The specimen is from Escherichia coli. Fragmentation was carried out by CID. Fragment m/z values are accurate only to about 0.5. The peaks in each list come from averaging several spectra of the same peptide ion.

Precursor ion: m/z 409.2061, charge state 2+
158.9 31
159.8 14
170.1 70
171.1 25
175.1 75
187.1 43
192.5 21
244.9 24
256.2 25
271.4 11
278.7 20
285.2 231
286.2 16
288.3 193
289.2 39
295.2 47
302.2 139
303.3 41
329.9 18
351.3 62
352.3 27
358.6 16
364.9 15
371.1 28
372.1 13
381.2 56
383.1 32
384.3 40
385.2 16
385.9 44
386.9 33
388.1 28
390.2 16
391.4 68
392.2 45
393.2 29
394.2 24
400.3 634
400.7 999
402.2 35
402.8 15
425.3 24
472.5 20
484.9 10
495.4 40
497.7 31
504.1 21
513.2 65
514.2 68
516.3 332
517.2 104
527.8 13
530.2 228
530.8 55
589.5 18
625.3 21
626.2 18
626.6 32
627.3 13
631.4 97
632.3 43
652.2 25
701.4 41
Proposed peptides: {"ADDDLLR": "80%"}
Marked peaks:
175.1: y1
288.3: y2
516.3: y4
631.4: y5
187.1: b2
302.2: b3
530.2: b5
384.3: y3-NH3
625.3: b6-H2O
400.7: precursor-H2O^2
517.2: y4 iso1
632.3: y5 iso1